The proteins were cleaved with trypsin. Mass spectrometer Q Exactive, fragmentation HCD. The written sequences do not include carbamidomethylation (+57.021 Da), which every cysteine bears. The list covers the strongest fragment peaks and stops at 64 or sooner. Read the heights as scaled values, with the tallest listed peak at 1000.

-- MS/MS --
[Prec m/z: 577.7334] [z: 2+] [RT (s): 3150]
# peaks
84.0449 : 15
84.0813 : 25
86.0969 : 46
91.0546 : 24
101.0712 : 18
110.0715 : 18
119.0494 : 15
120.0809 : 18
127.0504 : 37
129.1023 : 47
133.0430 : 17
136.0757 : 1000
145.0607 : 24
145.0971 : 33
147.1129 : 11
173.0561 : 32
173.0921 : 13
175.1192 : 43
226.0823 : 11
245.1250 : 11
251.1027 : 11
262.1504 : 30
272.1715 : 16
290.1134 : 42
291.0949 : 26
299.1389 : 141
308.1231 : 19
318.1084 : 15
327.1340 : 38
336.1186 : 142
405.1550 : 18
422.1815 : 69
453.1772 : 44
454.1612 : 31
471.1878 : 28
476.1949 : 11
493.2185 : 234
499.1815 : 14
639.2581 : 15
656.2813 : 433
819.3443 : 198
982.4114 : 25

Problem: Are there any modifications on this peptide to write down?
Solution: No modifications to list.

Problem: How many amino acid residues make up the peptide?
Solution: 9 residues long.

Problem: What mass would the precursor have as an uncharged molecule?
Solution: Neutral mass: 1153.452 Da; formula: (m/z − 1.00728) × 2.

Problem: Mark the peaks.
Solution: 175.1192 y1 +R; 262.1504 y2 +S; 422.1815 y3 +C; 493.2185 y4 +A; 656.2813 y5 +Y; 819.3443 y6 +Y; 982.4114 y7 +Y; 173.0561 b2 +GD; 336.1186 b3 +Y; 499.1815 b4 +Y; 245.1250 y2-NH3; 405.1550 y3-NH3; 476.1949 y4-NH3; 639.2581 y5-NH3; 318.1084 b3-H2O; 145.0607 a2; 308.1231 a3; 471.1878 a4; 299.1389 internal YY-CO; 327.1340 internal YY; 133.0430 imm. C(cam); 136.0757 imm. Y

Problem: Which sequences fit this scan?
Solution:
#1 GDYYYACSR - 99%

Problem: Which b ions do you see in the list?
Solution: b2, b3 and b4.

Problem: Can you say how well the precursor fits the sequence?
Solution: Against the calculated m/z of 577.7322, the error is +2.1 ppm.

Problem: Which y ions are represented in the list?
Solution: y1, y2, y3, y4, y5, y6 and y7.

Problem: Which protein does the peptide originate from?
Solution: Protein DD3-3 (NEMVEDRAFT_v1g237252, A7SGR6), residues 623 to 631.